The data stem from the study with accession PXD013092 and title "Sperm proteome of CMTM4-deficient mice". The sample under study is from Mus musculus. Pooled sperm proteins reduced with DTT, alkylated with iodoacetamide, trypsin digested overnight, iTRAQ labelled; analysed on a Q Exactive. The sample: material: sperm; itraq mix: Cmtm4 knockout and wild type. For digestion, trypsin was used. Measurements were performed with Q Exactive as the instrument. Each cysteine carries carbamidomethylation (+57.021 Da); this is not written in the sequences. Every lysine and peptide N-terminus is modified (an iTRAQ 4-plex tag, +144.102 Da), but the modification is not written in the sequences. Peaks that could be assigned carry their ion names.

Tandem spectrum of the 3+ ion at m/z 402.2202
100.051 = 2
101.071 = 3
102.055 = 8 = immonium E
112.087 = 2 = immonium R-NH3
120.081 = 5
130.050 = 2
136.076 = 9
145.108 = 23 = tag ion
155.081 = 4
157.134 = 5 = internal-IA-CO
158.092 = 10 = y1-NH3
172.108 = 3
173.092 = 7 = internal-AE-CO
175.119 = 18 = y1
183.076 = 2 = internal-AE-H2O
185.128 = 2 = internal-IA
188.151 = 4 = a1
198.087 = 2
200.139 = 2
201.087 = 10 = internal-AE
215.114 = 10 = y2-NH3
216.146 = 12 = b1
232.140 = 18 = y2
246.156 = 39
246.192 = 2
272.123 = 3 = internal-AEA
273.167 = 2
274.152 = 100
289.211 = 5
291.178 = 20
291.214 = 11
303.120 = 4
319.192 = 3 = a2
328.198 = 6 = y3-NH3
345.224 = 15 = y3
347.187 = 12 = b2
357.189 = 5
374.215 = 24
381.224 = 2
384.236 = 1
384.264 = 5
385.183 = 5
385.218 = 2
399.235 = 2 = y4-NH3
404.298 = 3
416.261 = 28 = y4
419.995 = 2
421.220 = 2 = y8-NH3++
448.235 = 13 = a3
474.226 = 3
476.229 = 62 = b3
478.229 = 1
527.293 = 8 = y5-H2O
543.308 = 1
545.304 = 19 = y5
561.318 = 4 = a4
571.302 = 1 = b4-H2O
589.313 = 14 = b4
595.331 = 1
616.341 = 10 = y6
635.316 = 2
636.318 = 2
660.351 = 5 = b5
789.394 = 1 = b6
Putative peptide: AMEIAEALGR (confidence 99%)
Elemental formula: C48[13C]3H89N14[15N]O16S
Theoretical neutral mass: 1203.6403 Da
Precursor mass error: -1.3 ppm
Matched intensity: 55%
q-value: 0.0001
Measured neutral mass: 1203.639 Da
Order not shown by the fragments: none